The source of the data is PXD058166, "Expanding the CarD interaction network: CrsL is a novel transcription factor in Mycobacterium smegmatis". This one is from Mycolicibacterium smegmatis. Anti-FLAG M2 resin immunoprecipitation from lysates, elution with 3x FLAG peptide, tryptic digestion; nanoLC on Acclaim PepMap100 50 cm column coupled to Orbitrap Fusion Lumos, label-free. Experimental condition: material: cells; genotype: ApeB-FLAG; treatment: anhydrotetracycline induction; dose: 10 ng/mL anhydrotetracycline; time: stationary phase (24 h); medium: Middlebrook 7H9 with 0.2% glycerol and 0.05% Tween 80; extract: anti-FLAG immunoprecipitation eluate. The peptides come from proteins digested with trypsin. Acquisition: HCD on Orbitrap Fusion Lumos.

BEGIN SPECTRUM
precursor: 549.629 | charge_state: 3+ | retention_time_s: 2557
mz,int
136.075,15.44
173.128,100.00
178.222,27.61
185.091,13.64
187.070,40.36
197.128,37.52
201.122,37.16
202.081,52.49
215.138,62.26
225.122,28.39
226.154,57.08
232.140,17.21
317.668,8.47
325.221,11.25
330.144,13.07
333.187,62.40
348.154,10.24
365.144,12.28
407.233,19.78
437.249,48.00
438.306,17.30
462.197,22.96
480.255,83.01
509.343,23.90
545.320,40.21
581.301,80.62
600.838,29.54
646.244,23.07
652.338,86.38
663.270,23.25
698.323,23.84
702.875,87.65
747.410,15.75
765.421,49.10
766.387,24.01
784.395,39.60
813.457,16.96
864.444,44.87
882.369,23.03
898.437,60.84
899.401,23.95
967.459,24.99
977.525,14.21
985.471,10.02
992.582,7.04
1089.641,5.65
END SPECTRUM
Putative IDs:
  ELGEEPKVLATFTGR (0.99)
Matched intensity: 55%
Bond coverage: 9 of 14
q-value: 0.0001
Taxon: Mycolicibacterium smegmatis
Measured neutral mass: 1645.865 Da
Peak annotations: y2 at 232.140 | y3 at 333.187 | y4 at 480.255 | y5 at 581.301 | y6 at 652.338 | y7 at 765.421 | y9 at 992.582 | y10 at 1089.641 | y10^2+ at 545.320 | y13^2+ at 702.875 | y6-H2O^2+ at 317.668 | y7-H2O at 747.410 | y11-H2O^2+ at 600.838 | b2-H2O at 225.122 | b8-H2O at 864.444 | b9-H2O at 977.525 | a2 at 215.138 | int(GE) at 187.070 | int(PK) at 226.154 | int(PKV) at 325.221 | int(PKVL) at 438.306 | int(PKVLA) at 509.343